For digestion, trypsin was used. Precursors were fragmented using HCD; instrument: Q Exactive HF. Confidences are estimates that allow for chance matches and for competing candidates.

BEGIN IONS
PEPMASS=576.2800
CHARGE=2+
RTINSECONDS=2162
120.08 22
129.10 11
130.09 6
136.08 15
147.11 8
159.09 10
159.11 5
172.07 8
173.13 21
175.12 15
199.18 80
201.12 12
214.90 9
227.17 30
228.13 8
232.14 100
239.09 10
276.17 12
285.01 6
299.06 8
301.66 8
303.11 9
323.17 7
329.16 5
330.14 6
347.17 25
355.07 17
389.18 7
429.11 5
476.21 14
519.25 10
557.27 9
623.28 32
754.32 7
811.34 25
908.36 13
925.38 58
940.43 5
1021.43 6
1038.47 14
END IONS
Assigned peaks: [(175.12, "y1 +R"), (232.14, "y2 +G"), (347.17, "y3 +N(deam)"), (476.21, "y4 +E"), (623.28, "y5 +F"), (754.32, "y6 +M"), (811.34, "y7 +G"), (925.38, "y8 +N"), (1038.47, "y9 +L"), (227.17, "b2 +IL"), (329.16, "y3-H2O"), (330.14, "y3-NH3"), (908.36, "y8-NH3"), (1021.43, "y9-NH3"), (199.18, "a2"), (172.07, "internal NG"), (228.13, "internal LN"), (303.11, "internal NGM"), (120.08, "Imm-F")]
Likeliest peptide: ILNGMFEN(deam)GR
Conf.: very strong, 99%
Modifications: deamidation on N8; Calculated mass: 1150.5441 Da; Intensity explained: 70%; Bond coverage: 9 of 9; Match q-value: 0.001; Measured neutral mass: 1150.545 Da